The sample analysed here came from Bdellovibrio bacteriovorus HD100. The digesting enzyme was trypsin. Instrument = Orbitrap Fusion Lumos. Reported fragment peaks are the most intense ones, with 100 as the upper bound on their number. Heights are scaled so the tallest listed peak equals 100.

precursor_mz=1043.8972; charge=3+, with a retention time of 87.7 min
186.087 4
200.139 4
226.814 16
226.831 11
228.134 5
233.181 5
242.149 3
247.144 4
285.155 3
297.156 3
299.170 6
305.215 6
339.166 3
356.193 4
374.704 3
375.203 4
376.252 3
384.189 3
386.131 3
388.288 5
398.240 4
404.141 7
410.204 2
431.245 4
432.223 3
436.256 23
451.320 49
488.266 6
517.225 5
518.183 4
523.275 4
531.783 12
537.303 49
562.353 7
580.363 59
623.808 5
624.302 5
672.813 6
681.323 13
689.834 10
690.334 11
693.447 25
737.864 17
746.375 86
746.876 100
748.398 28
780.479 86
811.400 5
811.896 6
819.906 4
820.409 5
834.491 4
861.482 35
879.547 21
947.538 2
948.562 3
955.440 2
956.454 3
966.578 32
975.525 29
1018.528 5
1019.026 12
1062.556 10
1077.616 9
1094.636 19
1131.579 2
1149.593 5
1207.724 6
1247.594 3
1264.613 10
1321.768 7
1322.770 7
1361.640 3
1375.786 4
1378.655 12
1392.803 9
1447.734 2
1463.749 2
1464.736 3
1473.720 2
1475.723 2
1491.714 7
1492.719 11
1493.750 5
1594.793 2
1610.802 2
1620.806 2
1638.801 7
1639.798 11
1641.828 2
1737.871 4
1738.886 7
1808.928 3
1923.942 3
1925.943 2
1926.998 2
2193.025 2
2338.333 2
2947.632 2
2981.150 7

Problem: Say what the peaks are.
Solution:
186.087: internal AN
200.139: internal NL-CO
228.134: internal NL
242.149: internal LQ
247.144: internal FV
285.155: internal VAN
299.170: internal ANL
305.215: cleaved tag
356.193: internal NLQ
375.203: internal NLF
398.240: internal VANL
404.141: internal NSSD
432.223: internal FVAN
436.256: b1
451.320: y1
537.303: b2
562.353: y2-H2O
580.363: y2
693.447: y3
748.398: b4
780.479: y4
861.482: b5
879.547: y5
948.562: y6-H2O
966.578: y6
975.525: b6
1062.556: b7
1077.616: y7-NH3
1094.636: y7
1131.579: b8-H2O
1149.593: b8
1207.724: y8
1247.594: b9-NH3
1264.613: b9
1321.768: y9
1322.770: y9 isotope
1361.640: b10-NH3
1375.786: y10-NH3
1378.655: b10
1392.803: y10
1473.720: b11-H2O
1620.806: b12-H2O
1638.801: b12
1639.798: b12 isotope
1737.871: b13
1738.886: b13 isotope
1808.928: b14

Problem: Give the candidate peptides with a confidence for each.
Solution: (+304.21)-MTPNLNSSDNLFVANLQSVSLEK(+304.21) - 99%

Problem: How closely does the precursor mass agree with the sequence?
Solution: With a calculated m/z of 1043.8964, the error comes to +0.8 ppm.